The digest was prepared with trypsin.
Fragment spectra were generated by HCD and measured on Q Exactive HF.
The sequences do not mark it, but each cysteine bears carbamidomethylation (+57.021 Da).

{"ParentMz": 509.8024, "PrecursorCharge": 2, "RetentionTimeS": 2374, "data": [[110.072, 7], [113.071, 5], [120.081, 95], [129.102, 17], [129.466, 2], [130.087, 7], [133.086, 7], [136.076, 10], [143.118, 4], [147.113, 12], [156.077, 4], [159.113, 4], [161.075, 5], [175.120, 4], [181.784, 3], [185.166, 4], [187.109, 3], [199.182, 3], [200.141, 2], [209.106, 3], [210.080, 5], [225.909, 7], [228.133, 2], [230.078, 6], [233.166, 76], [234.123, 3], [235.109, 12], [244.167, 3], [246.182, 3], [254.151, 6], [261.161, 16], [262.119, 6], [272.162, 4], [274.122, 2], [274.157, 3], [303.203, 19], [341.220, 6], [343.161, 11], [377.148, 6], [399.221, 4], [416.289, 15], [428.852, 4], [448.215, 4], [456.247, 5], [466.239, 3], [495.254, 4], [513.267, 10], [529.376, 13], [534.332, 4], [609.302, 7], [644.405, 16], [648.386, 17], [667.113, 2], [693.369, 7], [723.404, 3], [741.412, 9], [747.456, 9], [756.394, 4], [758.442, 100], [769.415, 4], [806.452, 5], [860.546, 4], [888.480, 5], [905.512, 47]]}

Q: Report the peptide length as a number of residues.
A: Peptide length = 9 residues.

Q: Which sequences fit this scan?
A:
- LFNDLLGVK [confident, 99%]

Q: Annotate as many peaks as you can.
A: 120.08 immonium F, 129.10 y1-H2O, 130.09 y1-NH3, 147.11 y1, 230.08 int. ND, 233.17 a2, 234.12 int. FN-CO, 246.18 y2, 261.16 b2, 262.12 int. FN, 303.20 y3, 343.16 int. NDL, 377.15 int. FND, 416.29 y4, 456.25 int. NDLL, 529.38 y5, 644.41 y6, 741.41 y7-NH3, 756.39 b7-NH3, 758.44 y7, 888.48 y8-NH3, 905.51 y8

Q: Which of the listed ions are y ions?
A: y1, y2, y3, y4, y5, y6, y7 and y8.

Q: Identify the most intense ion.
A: The m/z 758.442 peak is y7, meaning the last 7 residues (NDLLGVK), charge 1+.